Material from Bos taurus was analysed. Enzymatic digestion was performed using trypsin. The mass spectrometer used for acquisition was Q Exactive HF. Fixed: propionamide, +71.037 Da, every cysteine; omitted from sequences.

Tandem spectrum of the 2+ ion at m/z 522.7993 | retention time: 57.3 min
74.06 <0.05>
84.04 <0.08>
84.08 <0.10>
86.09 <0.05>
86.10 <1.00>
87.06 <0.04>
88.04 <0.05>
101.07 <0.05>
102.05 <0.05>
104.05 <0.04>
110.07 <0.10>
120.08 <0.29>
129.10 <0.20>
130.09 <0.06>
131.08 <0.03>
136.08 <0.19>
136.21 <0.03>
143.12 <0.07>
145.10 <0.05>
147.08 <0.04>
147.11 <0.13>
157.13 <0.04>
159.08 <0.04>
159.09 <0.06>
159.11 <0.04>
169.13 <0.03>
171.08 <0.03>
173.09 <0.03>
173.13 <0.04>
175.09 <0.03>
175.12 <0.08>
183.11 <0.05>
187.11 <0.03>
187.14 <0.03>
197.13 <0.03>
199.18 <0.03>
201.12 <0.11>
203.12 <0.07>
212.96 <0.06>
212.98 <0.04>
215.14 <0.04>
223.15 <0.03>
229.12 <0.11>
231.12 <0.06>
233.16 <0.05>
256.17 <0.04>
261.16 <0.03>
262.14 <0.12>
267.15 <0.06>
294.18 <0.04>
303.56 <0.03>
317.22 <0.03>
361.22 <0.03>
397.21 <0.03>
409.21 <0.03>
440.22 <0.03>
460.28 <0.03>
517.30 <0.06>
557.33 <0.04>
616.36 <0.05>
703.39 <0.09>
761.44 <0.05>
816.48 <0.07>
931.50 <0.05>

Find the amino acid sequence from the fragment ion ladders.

Precursor: m/z 522.7993; charge: 2+; neutral mass: 1043.584 Da.

Starting from water plus a proton (19.018), the y series reads from the C-terminus:
y1 147.11: +128.09 = K
y 517.30: +370.19 = an unread stretch
y 616.36: +99.06 = V
y 703.39: +87.03 = S
y 816.48: +113.09 = L/I
y 931.50: +115.02 = D
From the last y ion to the intact peptide (MH+): 113.09 = L/I

These steps get as far as LDLSV[370.19 Da]K, leaving the gaps open. L is written for L/I.

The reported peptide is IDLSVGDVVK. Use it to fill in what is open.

370.19 Da is GDVV, whose residues add up to 370.185.
Its calculated mass is 1043.586 Da, and the precursor gives 1043.584.

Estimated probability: 99%
Labelled peaks:
84.08 → imm. K-NH3
86.10 → imm. L/I
88.04 → imm. D
129.10 → y1-H2O
130.09 → y1-NH3
147.11 → y1
201.12 → a2
229.12 → b2
517.30 → y5
616.36 → y6
703.39 → y7
816.48 → y8
931.50 → y9